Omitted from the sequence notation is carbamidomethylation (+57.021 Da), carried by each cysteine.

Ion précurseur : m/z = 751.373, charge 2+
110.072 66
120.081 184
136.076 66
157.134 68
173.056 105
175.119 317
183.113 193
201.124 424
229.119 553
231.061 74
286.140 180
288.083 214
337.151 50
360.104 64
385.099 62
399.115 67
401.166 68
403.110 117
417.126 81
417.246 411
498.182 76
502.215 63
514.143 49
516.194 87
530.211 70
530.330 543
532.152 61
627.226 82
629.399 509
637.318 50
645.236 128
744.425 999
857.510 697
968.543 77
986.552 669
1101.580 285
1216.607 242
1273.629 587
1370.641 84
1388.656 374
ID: LDGN[+0.9840]DELDVLLER
Estimated probability: 0.99
Mods: deamidation on N4 | Theoretical neutral mass: 1500.7308 Da | Matched intensity: 89% | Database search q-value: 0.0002 | Protein: Type VI secretion system contractile sheath small subunit (tssB, Q0JYF8) | Measured neutral mass: 1500.731 Da
Annotation:
y1: 175.119
y3: 417.246
y4: 530.330
y5: 629.399
y6: 744.425
y7: 857.510
y8: 986.552
y9: 1101.580
y10: 1216.607
y11: 1273.629
y11^2+: 637.318
y12: 1388.656
b2: 229.119
b3: 286.140
b4: 401.166
b5: 516.194
b6: 645.236
y8-H2O: 968.543
y12-H2O: 1370.641
b5-H2O: 498.182
b6-H2O: 627.226
a2: 201.124
int. DG: 173.056
int. N[+0.9840]D: 231.061
int. DGN[+0.9840]: 288.083
int. N[+0.9840]DE: 360.104
int. DGN[+0.9840]D: 403.110
int. GN[+0.9840]DE: 417.126

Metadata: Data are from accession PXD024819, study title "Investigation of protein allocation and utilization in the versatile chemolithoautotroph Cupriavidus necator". The material is from Cupriavidus necator H16. The sample: strain: H16 (DSM 428); genome: GCA_000009285.2; material: whole cells; setting: chemostat steady state; medium: minimal medium, ammonium limitation (fructose carbon source); dilution rate: 0.25 per hour. The protein sample was treated with trypsin for digestion. Run on Q Exactive HF, fragmented with HCD.